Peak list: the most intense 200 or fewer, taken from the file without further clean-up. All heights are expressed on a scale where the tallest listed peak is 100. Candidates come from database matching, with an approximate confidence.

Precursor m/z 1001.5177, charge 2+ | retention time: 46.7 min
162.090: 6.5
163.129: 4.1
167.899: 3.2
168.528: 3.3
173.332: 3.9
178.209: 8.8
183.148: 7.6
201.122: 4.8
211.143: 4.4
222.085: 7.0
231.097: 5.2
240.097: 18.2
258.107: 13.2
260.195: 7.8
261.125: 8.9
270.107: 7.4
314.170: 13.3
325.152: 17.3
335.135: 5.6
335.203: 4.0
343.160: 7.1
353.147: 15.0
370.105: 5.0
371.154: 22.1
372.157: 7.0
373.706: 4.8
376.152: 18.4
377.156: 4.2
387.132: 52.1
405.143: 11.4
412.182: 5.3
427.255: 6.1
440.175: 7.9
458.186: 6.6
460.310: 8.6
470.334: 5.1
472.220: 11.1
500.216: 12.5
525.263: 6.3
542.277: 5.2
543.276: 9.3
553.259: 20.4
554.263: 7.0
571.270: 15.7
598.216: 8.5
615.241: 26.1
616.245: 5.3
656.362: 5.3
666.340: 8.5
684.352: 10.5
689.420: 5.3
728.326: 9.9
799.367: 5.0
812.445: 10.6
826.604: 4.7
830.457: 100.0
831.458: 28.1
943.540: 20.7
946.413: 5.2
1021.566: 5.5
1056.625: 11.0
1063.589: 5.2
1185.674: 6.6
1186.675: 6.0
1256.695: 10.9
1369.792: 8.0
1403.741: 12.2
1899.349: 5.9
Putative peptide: EQM[+15.9949]LDLAELIPSGESILK, 99%
Chemical formula: C87H148N20O31S; Theoretical neutral mass: 2001.0340 Da; Mass error: -6.6 ppm; Protein's organism: Flavobacterium johnsoniae; Residues the ladder does not order: E1-Q2, L4-D5, P11-E14, S15-I16, L17-K18
Marked peaks: [(183.148, "IP-CO internal"), (201.122, "SI internal"), (211.143, "IP internal"), (240.097, "b2-H2O"), (258.107, "b2"), (260.195, "y2"), (261.125, "M[+15.9949]L internal"), (314.170, "LAE internal"), (371.154, "PSGE internal"), (372.157, "PSGE internal M+1"), (376.152, "M[+15.9949]LD internal"), (377.156, "M[+15.9949]LD internal M+1"), (387.132, "b3-H2O"), (405.143, "b3"), (427.255, "LAEL internal"), (458.186, "PSGES internal"), (460.310, "y4"), (500.216, "b4-H2O"), (571.270, "PSGESI internal"), (615.241, "b5-H2O"), (616.245, "b5-H2O M+1"), (728.326, "b6-H2O"), (799.367, "b7-H2O"), (812.445, "y8-H2O"), (830.457, "y8"), (831.458, "y8 M+1"), (943.540, "y9"), (946.413, "b8"), (1056.625, "y10"), (1185.674, "y11"), (1186.675, "y11 M+1"), (1256.695, "y12"), (1369.792, "y13")]

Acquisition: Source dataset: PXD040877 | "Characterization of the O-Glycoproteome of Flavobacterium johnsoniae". Sample: Flavobacterium johnsoniae UW101. Conditions of this sample: strain: UW101; material: soluble fraction; extract: SDS-PAGE gel bands, trypsin digest. Protein cleavage by trypsin. Instrument for these spectra: Orbitrap Fusion Lumos.